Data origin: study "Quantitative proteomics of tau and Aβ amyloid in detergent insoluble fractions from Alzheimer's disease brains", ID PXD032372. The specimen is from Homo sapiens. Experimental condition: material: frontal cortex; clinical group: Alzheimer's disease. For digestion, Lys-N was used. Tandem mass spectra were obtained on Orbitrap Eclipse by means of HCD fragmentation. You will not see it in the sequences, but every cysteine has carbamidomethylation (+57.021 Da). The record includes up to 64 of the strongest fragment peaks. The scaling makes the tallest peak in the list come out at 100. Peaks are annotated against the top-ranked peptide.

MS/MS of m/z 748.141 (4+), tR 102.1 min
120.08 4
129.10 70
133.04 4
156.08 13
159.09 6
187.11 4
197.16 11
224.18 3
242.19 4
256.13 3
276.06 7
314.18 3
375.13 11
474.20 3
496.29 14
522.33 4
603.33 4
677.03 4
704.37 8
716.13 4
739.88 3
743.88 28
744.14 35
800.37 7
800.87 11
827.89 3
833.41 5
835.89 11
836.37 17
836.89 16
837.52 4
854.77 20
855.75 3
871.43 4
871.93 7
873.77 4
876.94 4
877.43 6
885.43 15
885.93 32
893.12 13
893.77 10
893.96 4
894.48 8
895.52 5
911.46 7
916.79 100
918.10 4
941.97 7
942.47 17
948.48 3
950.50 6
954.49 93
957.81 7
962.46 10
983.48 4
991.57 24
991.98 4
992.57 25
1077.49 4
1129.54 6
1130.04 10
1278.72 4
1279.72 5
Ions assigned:
- y22 3+, 916.79
- y23 3+, 954.49
- parent-NH3 4+ M+1, 744.14
- parent-NH3 4+, 743.88
- y20 3+, 854.77
- y21 3+, 893.12
- y7, 962.46
- y5, 704.37
- imm(W), 159.09
- y6, 833.41
- b2, 242.19
- y8, 1077.49
- imm(F), 120.08
- y4, 603.33
- b2-H2O, 224.18
Proposed sequence: KLADSLRLQQLFRDVEDEETWIRE - 0.90
Monoisotopic mass: 2988.5305 Da
Intensity explained: 42%
Cleavages seen: 9 of 23
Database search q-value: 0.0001
Source protein: Spectrin alpha chain, non-erythrocytic 1 (SPTAN1, Q13813)
Precursor neutral mass: 2988.535 Da